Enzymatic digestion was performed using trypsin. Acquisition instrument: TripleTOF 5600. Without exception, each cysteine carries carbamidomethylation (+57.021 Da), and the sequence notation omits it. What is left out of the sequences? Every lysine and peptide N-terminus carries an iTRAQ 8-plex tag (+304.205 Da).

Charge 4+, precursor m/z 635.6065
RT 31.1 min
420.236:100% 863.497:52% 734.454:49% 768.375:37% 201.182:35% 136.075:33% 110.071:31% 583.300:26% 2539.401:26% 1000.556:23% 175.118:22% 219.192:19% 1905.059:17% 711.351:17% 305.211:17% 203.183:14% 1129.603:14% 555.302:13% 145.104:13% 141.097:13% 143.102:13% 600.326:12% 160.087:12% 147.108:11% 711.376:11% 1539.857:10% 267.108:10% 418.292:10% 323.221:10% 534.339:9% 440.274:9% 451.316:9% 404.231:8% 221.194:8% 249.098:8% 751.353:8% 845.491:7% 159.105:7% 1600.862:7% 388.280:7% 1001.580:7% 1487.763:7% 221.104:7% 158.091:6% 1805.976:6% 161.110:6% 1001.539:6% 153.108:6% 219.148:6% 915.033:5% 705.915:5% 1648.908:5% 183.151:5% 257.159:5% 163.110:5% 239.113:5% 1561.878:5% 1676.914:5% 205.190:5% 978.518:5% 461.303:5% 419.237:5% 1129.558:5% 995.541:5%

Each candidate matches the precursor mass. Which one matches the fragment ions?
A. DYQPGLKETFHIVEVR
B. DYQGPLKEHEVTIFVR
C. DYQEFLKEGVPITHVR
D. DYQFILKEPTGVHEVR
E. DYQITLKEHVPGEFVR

B
b and y ions matched to peaks: 11 for A, 18 for B, 5 for C, 6 for D and 5 for E.

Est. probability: 99%
Assignments: y1 = 175.12; y4 = 534.34; y6 = 734.45; y7 = 863.50; y8 = 1000.56; y9 = 1129.60; y10 = 1561.88; y13++ = 915.03; b1 = 420.24; b2 = 583.30; b3 = 711.35; b4 = 768.38; b6 = 978.52; b7++ = 705.92; b8 = 1539.86; b9 = 1676.91; b10 = 1805.98; b11 = 1905.06; y1-NH3 = 158.09; y2-NH3 = 257.16; y3-NH3 = 404.23; y7-H2O = 845.49; b4-NH3 = 751.35; a2 = 555.30; prec = 2539.40; int(EH-CO) = 239.11; int(EH-H2O) = 249.10; int(EH) = 267.11; immonium H = 110.07; immonium Y = 136.08; tag ion = 305.21